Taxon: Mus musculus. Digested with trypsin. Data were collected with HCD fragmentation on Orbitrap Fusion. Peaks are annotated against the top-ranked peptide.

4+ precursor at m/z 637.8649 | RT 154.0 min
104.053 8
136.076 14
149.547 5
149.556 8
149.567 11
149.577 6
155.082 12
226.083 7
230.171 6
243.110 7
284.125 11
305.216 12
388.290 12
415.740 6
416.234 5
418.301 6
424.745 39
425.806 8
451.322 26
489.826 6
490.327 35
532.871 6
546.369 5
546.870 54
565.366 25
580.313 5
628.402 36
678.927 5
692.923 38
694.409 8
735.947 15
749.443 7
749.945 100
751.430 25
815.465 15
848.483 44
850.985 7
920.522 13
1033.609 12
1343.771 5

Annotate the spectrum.
104.053 (imm M), 136.076 (imm Y), 155.082 (int. PG), 284.125 (int. PGE), 305.216 (whole tag), 415.740 (y5-H2O 2+), 416.234 (y5-NH3 2+), 418.301 (b1), 424.745 (y5 2+), 425.806 (b2 2+), 451.322 (y1), 490.327 (b3 2+), 546.870 (b4 2+), 565.366 (y2), 628.402 (b5 2+), 692.923 (b6 2+), 694.409 (y3), 749.945 (b7 2+), 751.430 (y4), 815.465 (b8 2+), 848.483 (y5), 850.985 (b9 2+)

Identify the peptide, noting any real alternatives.
[TMTpro]-LK[TMTpro]EIYENMAPGENK[TMTpro], 99%

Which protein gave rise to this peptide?
26S proteasome non-ATPase regulatory subunit 2 (Psmd2, Q8VDM4), residues 106 to 119.

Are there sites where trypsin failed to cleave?
The enzyme failed to cut after K2, giving a count of 1.